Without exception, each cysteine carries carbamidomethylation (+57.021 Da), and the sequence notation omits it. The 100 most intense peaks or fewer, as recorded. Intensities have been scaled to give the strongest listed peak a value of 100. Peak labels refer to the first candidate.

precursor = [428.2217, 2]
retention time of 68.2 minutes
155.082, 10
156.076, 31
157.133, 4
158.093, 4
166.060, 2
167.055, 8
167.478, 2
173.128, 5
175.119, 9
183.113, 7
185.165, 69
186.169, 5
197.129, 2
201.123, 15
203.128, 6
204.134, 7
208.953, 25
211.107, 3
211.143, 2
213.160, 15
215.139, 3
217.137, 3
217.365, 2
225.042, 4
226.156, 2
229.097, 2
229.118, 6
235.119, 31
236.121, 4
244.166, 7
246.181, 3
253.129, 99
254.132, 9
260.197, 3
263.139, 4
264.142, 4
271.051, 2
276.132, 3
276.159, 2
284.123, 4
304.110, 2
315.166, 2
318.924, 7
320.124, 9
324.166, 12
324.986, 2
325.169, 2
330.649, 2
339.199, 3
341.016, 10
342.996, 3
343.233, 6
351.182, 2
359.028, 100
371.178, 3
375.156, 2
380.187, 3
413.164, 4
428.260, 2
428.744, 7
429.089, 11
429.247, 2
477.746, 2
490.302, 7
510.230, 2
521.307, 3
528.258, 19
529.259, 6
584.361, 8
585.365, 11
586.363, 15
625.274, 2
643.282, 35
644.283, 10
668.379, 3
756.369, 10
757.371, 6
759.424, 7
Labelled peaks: 156.076 y_1 +H | 253.129 y_2 +P | 324.166 y_3 +A | 528.258 y_5 +GF | 643.282 y_6 +D | 756.369 y_7 +L | 213.160 b_2 +VL | 235.119 y_2-H2O | 625.274 y_6-H2O | 185.165 a_2 | 201.123 internal LD-CO | 229.118 internal LD | 276.132 internal GFA | 320.124 internal DGF | 186.169 a_2 isotope | 236.121 y_2-H2O isotope | 254.132 y_2 isotope | 325.169 y_3 isotope | 529.259 y_5 isotope | 644.283 y_6 isotope | 757.371 y_7 isotope
Rank 1: VLDGFAPH
Confidence: very strong
Mods: none
Chemical formula: C40H58N10O11
Calculated mass: 854.4287 Da
Mass error: +0.2 ppm
Bonds covered: 6 of 7
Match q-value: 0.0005
Protein: Myo-inositol-1-phosphate synthase GAPDH-like domain-containing protein (aq_1763, O67641)
Location: 93-100
Protein's organism: Aquifex aeolicus

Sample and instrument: The biological source of the sample is Aquifex aeolicus. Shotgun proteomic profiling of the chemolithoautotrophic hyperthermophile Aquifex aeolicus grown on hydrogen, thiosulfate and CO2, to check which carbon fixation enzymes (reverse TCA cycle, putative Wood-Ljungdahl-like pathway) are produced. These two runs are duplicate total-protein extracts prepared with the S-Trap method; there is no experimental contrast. Sample details: strain: VF5; material: cells; medium: SME mineral medium with thiosulfate under H2/CO2; time: late exponential phase; extract: total protein extract (5% SDS), S-Trap digestion. Enzyme used for proteolysis: trypsin. The mass spectrometer used was Q Exactive, with HCD as the fragmentation method.